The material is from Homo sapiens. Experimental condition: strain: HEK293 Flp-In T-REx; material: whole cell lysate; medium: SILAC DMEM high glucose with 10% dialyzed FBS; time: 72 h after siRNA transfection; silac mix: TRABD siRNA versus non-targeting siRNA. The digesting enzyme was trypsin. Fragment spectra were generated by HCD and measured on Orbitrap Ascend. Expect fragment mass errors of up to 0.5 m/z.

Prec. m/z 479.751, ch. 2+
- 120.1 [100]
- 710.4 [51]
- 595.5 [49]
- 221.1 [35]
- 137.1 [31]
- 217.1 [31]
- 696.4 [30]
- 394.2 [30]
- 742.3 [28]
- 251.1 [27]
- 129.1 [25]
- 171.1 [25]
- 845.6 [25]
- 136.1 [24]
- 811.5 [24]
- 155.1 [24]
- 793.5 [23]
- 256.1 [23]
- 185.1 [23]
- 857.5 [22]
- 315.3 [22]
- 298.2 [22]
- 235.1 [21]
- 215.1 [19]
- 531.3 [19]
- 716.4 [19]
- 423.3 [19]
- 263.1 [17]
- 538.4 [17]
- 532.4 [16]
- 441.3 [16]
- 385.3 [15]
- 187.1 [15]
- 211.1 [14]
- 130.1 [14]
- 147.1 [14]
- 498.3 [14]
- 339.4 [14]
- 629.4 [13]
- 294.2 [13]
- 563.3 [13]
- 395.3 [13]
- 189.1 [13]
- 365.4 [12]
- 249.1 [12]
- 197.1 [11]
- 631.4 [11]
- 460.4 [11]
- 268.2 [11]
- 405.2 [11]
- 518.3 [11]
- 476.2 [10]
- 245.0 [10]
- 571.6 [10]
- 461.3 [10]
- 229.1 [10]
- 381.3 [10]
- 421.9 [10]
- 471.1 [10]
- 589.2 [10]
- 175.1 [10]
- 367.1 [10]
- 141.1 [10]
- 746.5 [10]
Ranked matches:
1. FDTPLETK(+8.01) (almost certain, 99%)
Modified residues: a heavy SILAC label on K8
Calculated mass: 957.4899 Da
Cleavages seen: 7 of 7
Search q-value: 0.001
Residues the ladder does not order: none
Peak annotations:
137.1 → y1-H2O+
155.1 → y1+
235.1 → a2+
245.0 → b2-H2O+
256.1 → y2+
263.1 → b2+
385.3 → y3+
471.1 → p-H2O++
498.3 → y4+
595.5 → y5+
696.4 → y6+
811.5 → y7+